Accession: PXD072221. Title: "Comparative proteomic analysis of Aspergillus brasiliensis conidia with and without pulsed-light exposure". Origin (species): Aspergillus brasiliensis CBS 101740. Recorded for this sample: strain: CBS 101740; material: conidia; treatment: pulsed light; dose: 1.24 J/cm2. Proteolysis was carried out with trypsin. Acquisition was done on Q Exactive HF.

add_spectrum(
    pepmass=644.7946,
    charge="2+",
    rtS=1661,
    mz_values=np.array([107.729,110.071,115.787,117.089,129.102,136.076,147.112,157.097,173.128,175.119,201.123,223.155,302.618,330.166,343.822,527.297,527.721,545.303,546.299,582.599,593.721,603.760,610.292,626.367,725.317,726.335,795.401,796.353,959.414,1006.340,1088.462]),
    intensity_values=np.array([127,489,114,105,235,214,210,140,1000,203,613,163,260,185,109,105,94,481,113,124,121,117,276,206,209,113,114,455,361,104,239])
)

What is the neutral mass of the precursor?
A neutral mass of 1287.575 Da follows from (m/z − 1.00728) × 2.

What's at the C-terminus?
Arginine, symbol R.

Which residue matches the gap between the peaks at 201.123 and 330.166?
Peak-to-peak difference 129.043; matches glutamate (E), residue mass 129.043.

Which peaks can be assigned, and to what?
136.076: Y immonium
173.128: a2
175.119: y1
201.123: b2
330.166: b3
610.292: y5
725.317: y6
796.353: y7
959.414: y8
1088.462: y9

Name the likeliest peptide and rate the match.
SLEYADQGYSR - high, 99%

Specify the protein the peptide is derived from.
Pathogenesis associated protein Cap20 (ASPBRDRAFT_44872, A0A1L9UG54), residues 49 to 59.

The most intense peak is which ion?
m/z: 173.128 | Ion: a2 | Description: the first 2 residues (SL), charge 1+, minus CO

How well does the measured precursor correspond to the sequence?
By calculation the m/z is 644.7938, which means an error of +1.2 ppm.